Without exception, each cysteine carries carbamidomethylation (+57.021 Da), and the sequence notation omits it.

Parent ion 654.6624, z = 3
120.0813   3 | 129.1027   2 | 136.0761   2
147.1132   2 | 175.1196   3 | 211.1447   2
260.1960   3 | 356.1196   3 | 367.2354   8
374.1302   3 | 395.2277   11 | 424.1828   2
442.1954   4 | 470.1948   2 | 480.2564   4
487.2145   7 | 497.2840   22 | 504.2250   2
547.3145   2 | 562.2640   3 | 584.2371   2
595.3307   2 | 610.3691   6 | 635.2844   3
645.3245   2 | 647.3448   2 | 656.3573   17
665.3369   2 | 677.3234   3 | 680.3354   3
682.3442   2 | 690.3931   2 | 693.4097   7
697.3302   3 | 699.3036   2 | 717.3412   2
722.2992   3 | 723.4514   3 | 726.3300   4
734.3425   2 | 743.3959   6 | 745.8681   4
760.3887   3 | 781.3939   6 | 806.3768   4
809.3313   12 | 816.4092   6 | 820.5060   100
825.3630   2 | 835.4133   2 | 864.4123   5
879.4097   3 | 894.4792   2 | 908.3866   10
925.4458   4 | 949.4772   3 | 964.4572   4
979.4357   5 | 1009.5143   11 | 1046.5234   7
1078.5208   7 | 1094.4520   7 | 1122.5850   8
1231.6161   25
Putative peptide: LPSDTYYLDNSPHALAGK (0.90)
Mods: none
Theoretical neutral mass: 1960.9531 Da
Precursor mass error: +6.3 ppm
Bonds covered: 7 of 17
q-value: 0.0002
Species: Toxoplasma gondii
Neutral mass: 1960.965 Da
Order not shown by the fragments: L1-P2, S3-Y6, N10-S11, P12-G17
Peak labels: y1-H2O at 129.10 | imm Y at 136.08 | y1 at 147.11 | b2 at 211.14 | b6 at 677.32 | y7 at 693.41 | y9 at 894.48 | y10 at 1009.51 | y11 at 1122.59

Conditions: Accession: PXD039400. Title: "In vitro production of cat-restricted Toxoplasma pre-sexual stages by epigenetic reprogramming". The study covers Homo sapiens and Toxoplasma gondii RH. Protein cleavage by trypsin. For these measurements the instrument was Q Exactive HF.